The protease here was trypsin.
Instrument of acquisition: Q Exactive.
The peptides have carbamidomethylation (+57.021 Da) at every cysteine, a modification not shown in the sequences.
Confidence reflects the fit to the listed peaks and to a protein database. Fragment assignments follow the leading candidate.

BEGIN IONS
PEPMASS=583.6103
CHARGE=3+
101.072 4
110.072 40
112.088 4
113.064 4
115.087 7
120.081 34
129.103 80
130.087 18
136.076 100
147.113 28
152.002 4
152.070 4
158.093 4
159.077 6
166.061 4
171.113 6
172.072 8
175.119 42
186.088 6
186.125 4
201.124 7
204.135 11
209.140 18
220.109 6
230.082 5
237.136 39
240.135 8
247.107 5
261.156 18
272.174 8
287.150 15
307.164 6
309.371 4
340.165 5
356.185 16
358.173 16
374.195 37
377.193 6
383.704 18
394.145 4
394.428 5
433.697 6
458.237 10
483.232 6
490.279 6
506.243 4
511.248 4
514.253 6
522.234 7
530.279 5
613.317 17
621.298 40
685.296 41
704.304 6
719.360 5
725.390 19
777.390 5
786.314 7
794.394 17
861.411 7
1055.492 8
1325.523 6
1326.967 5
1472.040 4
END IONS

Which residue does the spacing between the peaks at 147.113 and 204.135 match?
For a gap of 57.022, the match is glycine (G), with residue mass 57.021.

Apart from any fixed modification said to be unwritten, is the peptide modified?
Yes; oxidation on M12.

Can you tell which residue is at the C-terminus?
The residue is lysine (K).

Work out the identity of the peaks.
136.076 is Imm-Y, 129.103 is y1-18, 685.296 is y6, 110.072 is Imm-H, 621.298 is y6-64, 237.136 is b2, 374.195 is b3, 147.113 is y1, 130.087 is y1-17, 261.156 is y3, 209.140 is a2, 613.317 is b6-18, 794.394 is b7, 356.185 is b3-18, 358.173 is y4-17, 204.135 is y2, 458.237 is y5-64, 172.072 is int(NG), 522.234 is y5, 483.232 is b9^2+, 159.077 is int(GT), 307.164 is b6-18^2+, 777.390 is y8-64, 530.279 is b5, 186.125 is y2-18

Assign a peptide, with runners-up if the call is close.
{"VHHVGTYNGVYM[Oxidation]NGGK": "firm, 99%"}

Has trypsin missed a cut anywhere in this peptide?
It has none.

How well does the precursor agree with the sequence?
Against the calculated m/z of 583.6106, the error is -0.6 ppm.

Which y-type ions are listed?
y1, y2, y3, y5 and y6.

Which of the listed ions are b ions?
b2, b3, b5, b7 and b9.